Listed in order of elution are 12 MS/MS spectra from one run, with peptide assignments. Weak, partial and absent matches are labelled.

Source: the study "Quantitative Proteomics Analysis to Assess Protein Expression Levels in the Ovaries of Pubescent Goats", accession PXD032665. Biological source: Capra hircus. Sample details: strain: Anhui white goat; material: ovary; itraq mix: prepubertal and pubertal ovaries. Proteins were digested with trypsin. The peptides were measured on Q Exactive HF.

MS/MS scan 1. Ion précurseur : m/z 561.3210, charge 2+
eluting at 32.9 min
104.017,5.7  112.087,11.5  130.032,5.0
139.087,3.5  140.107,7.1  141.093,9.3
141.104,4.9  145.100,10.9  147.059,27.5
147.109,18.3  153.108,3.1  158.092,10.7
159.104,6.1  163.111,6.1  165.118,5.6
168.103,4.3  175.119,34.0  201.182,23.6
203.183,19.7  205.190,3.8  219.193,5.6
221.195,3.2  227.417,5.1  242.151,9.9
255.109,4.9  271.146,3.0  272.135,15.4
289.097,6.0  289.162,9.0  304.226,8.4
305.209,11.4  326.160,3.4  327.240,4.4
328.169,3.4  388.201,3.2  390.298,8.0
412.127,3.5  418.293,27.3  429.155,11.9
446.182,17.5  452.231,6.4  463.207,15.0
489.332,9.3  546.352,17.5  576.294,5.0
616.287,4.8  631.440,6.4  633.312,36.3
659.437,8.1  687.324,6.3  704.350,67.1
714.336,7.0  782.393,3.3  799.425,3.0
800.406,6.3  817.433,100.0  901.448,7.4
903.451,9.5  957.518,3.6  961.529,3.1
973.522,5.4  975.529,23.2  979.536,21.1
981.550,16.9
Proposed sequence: (itraq8)-IAGLC(pam)NR (90%)
Cleavages seen: 6 of 6; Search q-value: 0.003
Peak labels: imm R-NH3 112.087 | y1-NH3 158.092 | y1 175.119 | internal AGL 242.151 | y2-NH3 272.135 | y2 289.162 | intact tag 305.209 | a1 390.298 | b1 418.293 | y3-NH3 446.182 | y3 463.207 | b2 489.332 | b3 546.352 | y4 576.294 | y5-NH3 616.287 | a4 631.440 | y5 633.312 | b4 659.437 | y6-NH3 687.324 | y6 704.350

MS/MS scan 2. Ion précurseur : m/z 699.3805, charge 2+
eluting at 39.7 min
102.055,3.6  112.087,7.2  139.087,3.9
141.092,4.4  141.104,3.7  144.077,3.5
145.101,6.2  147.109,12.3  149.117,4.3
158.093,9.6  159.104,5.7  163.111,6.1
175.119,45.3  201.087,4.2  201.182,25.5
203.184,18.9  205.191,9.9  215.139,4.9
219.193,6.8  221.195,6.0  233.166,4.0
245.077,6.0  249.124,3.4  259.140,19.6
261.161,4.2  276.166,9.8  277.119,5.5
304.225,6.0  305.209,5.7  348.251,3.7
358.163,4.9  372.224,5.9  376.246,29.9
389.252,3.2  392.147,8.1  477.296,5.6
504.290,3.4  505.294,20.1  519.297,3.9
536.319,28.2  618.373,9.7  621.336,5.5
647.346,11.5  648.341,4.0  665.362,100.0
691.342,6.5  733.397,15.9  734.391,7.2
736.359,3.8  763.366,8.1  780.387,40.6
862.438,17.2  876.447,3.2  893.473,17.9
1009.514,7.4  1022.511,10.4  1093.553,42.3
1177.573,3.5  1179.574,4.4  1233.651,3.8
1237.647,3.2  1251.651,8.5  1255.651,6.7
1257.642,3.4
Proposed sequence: (itraq8)-AELN(deam)EFLTR (99%)
Cleavages seen: 8 of 8; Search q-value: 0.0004
Peak labels: imm E 102.055 | imm R-NH3 112.087 | y1-NH3 158.093 | y1 175.119 | internal LT 215.139 | internal FL-CO 233.166 | internal N(deam)E 245.077 | internal EF-CO 249.124 | y2-NH3 259.140 | internal FL 261.161 | y2 276.166 | internal EF 277.119 | a1 348.251 | internal ELN(deam) 358.163 | y3-NH3 372.224 | b1 376.246 | y3 389.252 | internal N(deam)EF 392.147 | a2 477.296 | b2 505.294 | y4-NH3 519.297 | y4 536.319 | b3 618.373 | y5-H2O 647.346 | y5-NH3 648.341 | y5 665.362 | b4 733.397 | y6-NH3 763.366 | y6 780.387 | b5 862.438 | y7-NH3 876.447 | y7 893.473 | b6 1009.514 | y8 1022.511

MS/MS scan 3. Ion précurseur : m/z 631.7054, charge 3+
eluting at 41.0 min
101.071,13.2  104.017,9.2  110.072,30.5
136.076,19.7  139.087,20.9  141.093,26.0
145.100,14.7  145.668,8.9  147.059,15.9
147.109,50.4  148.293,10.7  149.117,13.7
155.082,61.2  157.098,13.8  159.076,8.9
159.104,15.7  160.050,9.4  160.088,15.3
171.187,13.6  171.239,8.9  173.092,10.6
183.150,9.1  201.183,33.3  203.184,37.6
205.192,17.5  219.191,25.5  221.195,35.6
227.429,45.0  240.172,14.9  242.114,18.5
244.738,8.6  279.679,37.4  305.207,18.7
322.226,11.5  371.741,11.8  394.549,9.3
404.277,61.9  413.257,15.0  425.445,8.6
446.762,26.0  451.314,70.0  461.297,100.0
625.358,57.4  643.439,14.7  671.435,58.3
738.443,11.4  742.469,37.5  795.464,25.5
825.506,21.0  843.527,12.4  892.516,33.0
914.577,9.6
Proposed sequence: (itraq8)-VGPLATASPGLC(pam)K(itraq8) (90%)
Cleavages seen: 10 of 12; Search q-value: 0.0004; From protein: Inositol-3-phosphate synthase 1 (ISYNA1, A0A452FRH9); Residues: 516-528; Organism: Capra hircus
Peak labels: internal GP 155.082 | internal AS 159.076 | internal AT 173.092 | b1 404.277 | y5++ 446.762 | y1 451.314 | b2 461.297 | y2 625.358 | a4 643.439 | b4 671.435 | y3 738.443 | b5 742.469 | y4 795.464 | b6-H2O 825.506 | b6 843.527 | y5 892.516

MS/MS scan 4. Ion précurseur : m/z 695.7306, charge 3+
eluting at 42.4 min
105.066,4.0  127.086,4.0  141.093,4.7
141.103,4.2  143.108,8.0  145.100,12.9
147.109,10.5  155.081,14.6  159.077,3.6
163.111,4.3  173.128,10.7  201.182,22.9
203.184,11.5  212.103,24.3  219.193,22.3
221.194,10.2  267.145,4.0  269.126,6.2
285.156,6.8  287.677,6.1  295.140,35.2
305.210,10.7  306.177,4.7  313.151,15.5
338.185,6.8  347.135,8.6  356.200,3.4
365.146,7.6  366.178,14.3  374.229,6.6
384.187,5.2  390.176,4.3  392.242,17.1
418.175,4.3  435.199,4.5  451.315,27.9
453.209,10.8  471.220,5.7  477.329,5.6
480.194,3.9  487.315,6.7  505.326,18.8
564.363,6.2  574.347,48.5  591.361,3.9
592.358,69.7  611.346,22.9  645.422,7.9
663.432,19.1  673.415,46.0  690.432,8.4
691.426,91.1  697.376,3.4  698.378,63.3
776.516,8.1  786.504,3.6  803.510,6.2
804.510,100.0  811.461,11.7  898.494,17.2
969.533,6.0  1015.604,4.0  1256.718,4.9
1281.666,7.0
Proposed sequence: (itraq8)-SLSVIPGGTASISC(cam)K(itraq8) (99%)
Cleavages seen: 12 of 14; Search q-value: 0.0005
Peak labels: internal PG-CO 127.086 | internal PG 155.081 | internal GT 159.077 | internal PGG 212.103 | intact tag 305.210 | y2++ 306.177 | internal PGGT 313.151 | internal PGGTA 384.187 | b1 392.242 | y1 451.315 | internal PGGTAS 471.220 | a2 477.329 | b2-H2O 487.315 | b2 505.326 | a3 564.363 | b3-H2O 574.347 | b3 592.358 | y2 611.346 | a4 663.432 | b4-H2O 673.415 | b4 691.426 | y3 698.378 | a5 776.516 | b5-H2O 786.504 | b5 804.510 | y4 811.461 | y5 898.494 | y6 969.533 | b8 1015.604 | b11-H2O 1256.718 | y10 1281.666

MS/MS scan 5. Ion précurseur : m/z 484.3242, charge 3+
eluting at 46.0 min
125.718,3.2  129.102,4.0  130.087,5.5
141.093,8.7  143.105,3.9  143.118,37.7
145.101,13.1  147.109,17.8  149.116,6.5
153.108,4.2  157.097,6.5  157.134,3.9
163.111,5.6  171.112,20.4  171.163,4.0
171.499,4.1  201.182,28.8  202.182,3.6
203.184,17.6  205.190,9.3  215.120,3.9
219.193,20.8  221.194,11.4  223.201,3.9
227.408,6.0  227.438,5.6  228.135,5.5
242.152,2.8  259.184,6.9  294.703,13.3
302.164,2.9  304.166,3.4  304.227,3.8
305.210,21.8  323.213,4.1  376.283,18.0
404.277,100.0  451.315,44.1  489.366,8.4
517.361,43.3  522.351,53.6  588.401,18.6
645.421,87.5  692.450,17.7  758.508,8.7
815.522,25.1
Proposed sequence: (itraq8)-VIAGIGLAK(itraq8) with an M+1 precursor (99%)
Cleavages seen: 8 of 8; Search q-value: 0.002; From protein: E3 ubiquitin-protein ligase (NEDD4, A0A452F271); Residues: 49-57; Organism: Capra hircus
Peak labels: internal GI-CO 143.118 | internal GI 171.112 | intact tag 305.210 | a1 376.283 | b1 404.277 | y1 451.315 | a2 489.366 | b2 517.361 | y2 522.351 | b3 588.401 | b4 645.421 | y4 692.450 | b5 758.508 | b6 815.522

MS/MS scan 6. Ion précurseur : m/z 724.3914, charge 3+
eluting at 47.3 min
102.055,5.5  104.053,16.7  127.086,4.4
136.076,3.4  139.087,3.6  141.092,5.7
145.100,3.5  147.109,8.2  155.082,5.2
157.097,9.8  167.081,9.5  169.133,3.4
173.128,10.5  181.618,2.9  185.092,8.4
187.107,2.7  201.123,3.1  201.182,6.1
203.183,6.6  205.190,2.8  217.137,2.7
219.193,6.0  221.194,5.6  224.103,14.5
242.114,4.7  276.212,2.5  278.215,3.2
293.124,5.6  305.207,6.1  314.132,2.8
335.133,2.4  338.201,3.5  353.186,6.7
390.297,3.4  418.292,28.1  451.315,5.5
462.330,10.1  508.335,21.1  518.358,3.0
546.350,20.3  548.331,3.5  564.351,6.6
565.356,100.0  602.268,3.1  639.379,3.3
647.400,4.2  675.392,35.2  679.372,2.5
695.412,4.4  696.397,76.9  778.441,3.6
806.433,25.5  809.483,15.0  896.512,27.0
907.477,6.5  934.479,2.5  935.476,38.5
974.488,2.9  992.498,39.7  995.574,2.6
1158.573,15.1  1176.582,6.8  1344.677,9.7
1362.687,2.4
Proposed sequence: (itraq8)-LQEMEGPSVSIM(cam)GK(itraq8) (50%)
Peak labels: imm E 102.055 | imm M 104.053 | internal GP-CO 127.086 | internal GP 155.082 | internal PS-CO 157.097 | internal PS-H2O 167.081 | internal SI-CO 173.128 | internal PS 185.092 | internal SV 187.107 | internal SI 201.123 | internal GPS-H2O 224.103 | internal GPS 242.114 | a1 390.297 | b1 418.292 | y1 451.315 | y2 508.335 | a2 518.358 | b2 546.350 | a3 647.400 | b3 675.392 | y3-NH3 679.372 | y3 696.397 | a4 778.441 | b4 806.433 | y4 809.483 | y5 896.512 | a5 907.477 | b5 935.476 | b6-H2O 974.488 | b6 992.498 | y6 995.574 | b8-H2O 1158.573 | b8 1176.582 | b10-H2O 1344.677 | b10 1362.687

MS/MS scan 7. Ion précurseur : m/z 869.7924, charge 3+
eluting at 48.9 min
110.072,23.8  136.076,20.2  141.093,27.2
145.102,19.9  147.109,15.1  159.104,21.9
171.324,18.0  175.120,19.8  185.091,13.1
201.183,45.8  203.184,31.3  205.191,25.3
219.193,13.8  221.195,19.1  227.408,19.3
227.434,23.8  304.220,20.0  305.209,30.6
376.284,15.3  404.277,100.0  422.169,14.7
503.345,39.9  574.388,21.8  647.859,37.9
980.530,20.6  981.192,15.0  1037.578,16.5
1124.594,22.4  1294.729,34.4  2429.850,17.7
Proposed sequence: (itraq8)-VVASGFDFAN(deam)GISMSPDRK(itraq8) (85%)
Cleavages seen: 7 of 18
Peak labels: internal SP 185.091 | a1 376.284 | b1 404.277 | b2 503.345 | b3 574.388 | y9++ 647.859 | b7 980.530 | y6 1037.578 | y7 1124.594 | y9 1294.729

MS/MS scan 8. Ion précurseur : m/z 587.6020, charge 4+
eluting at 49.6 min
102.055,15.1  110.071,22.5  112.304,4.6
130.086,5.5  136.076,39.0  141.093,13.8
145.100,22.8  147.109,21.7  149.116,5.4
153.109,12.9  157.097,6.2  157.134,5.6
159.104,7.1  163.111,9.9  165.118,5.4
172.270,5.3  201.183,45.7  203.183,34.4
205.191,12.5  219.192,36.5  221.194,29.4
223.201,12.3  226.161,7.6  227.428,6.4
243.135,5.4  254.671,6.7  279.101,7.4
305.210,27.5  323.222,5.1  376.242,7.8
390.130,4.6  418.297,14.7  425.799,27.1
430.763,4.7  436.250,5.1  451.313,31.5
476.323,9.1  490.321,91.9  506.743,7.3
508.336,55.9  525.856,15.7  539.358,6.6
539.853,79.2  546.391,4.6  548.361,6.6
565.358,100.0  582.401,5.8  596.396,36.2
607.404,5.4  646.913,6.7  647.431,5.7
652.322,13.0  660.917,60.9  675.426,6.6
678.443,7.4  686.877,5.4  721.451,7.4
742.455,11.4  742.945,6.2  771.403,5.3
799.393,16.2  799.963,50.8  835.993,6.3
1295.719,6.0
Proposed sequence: (itraq8)-LK(itraq8)EVLEYN(deam)AIGGK(itraq8) (90%)
Cleavages seen: 12 of 12
Peak labels: imm E 102.055 | imm Y 136.076 | y1++ 226.161 | internal LE 243.135 | y2++ 254.671 | intact tag 305.210 | b1 418.297 | b2++ 425.799 | y1 451.313 | b3++ 490.321 | y2 508.336 | b4++ 539.853 | y3 565.358 | b5++ 596.396 | b6++ 660.917 | y4 678.443 | b7++ 742.455 | b8++ 799.963

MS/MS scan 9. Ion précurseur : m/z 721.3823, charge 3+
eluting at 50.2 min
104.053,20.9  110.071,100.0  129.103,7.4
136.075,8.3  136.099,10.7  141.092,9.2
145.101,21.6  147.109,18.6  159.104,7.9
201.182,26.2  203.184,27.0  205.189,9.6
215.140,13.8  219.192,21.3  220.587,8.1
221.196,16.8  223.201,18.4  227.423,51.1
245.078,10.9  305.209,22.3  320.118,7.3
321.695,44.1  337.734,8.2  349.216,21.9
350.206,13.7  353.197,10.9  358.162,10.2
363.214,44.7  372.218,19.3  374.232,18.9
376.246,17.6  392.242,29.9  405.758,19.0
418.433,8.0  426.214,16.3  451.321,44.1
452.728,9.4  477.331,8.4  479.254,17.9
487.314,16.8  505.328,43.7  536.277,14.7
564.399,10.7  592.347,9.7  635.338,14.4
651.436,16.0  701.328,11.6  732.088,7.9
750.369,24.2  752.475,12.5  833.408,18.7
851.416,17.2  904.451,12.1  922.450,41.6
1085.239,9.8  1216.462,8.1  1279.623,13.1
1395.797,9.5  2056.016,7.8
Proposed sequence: (itraq8)-AC(cam)VDTALEN(deam)MTSLK(itraq8) (55%); alternatively (itraq8)-AC(cam)VDTALENMTSLK(itraq8) with an M+1 precursor (30%)
Deamidation and a 13C precursor both add about 1 Da.
Peak labels under the best match: imm M 104.053 | intact tag 305.209 | b1 376.246 | y1 451.321 | b2 536.277 | y2 564.399 | b3 635.338 | y3 651.436 | b4 750.369 | y4 752.475 | b5-H2O 833.408 | b5 851.416 | b6-H2O 904.451 | b6 922.450 | b9 1279.623

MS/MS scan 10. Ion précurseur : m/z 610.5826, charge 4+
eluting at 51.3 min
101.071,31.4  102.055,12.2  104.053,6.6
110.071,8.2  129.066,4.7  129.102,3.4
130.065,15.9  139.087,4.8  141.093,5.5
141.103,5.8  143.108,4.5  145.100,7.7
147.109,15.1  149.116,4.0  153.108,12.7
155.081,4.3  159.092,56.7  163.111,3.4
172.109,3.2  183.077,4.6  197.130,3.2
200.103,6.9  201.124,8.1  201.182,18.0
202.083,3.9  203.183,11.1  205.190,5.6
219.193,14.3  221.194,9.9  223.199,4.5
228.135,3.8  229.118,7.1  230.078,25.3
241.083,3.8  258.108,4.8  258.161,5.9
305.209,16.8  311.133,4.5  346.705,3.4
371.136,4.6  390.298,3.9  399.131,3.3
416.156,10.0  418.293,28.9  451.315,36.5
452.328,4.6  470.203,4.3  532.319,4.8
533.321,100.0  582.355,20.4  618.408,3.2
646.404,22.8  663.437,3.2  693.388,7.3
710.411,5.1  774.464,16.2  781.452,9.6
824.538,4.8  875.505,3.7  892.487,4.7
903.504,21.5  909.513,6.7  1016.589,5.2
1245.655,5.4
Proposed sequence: (itraq8)-IDLQEINN(deam)WVQAQMK(itraq8) (50%); alternatively (itraq8)-IDLQEIN(deam)NWVQAQMK(itraq8) (40%)
Peak labels under the best match: imm Q 101.071 | imm E 102.055 | imm M 104.053 | imm W 159.092 | internal QA 200.103 | internal DL-CO 201.124 | internal NN(deam)-CO 202.083 | internal DL 229.118 | internal NN(deam) 230.078 | internal QE 258.108 | intact tag 305.209 | a1 390.298 | internal NN(deam)W 416.156 | b1 418.293 | y1 451.315 | b2 533.321 | y2 582.355 | a3 618.408 | b3 646.404 | y3-NH3 693.388 | y3 710.411 | b4 774.464 | y4 781.452 | a5 875.505 | y5-NH3 892.487 | b5 903.504 | y5 909.513 | b6 1016.589 | b8 1245.655

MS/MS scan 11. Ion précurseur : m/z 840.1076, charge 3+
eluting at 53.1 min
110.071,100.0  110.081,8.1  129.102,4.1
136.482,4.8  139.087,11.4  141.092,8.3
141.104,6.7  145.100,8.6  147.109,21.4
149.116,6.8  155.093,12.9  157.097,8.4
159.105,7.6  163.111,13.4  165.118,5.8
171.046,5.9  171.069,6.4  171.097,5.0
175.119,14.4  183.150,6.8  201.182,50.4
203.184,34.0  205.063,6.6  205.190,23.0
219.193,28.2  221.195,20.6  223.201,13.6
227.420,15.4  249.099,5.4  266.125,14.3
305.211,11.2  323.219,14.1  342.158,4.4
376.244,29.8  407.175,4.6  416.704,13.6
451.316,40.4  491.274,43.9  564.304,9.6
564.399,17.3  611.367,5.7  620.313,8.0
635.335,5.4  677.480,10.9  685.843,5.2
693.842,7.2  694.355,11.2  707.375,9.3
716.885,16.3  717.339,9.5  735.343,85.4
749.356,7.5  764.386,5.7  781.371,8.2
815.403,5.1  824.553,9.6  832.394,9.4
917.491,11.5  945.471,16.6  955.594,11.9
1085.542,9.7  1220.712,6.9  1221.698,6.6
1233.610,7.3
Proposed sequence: (itraq8)-ADEDPIM(ox)GFHQMFLLK(itraq8) with an M+2 precursor (98%)
Cleavages seen: 13 of 15; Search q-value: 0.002; From protein: Nuclear transport factor 2 (NUTF2, A0A452G0Y9); Residues: 91-106; Organism: Capra hircus
Peak labels: imm H 110.071 | internal M(ox)G 205.063 | internal HQ 266.125 | intact tag 305.211 | b1 376.244 | internal QMF 407.175 | y1 451.316 | b2 491.274 | y2 564.399 | b3 620.313 | y3 677.480 | b10++ 717.339 | b4 735.343 | b11++ 781.371 | y4 824.553 | b5 832.394 | b6 945.471 | y5 955.594 | b8-CH4SO 1085.542 | y7 1220.712

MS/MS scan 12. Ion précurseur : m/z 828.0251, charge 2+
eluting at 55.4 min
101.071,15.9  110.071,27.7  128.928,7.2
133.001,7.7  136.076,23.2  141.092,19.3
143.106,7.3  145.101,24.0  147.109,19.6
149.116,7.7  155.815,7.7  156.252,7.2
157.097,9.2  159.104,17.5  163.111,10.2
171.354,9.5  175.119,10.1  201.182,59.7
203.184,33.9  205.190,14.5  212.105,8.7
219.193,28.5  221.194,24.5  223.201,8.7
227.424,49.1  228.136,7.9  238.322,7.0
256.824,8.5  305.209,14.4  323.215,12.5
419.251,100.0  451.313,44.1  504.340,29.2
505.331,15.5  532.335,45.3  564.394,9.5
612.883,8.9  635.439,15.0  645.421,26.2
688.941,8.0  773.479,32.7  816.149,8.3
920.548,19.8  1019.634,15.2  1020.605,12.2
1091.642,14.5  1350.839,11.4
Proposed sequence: (itraq8)-NILQFVAIK(itraq8) with an M+1 precursor (99%)
Cleavages seen: 8 of 8; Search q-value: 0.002
Peak labels: imm Q 101.071 | intact tag 305.209 | b1 419.251 | y1 451.313 | a2 504.340 | y6++ 505.331 | b2 532.335 | y2 564.394 | y3 635.439 | b3 645.421 | b4 773.479 | b5 920.548 | b6 1019.634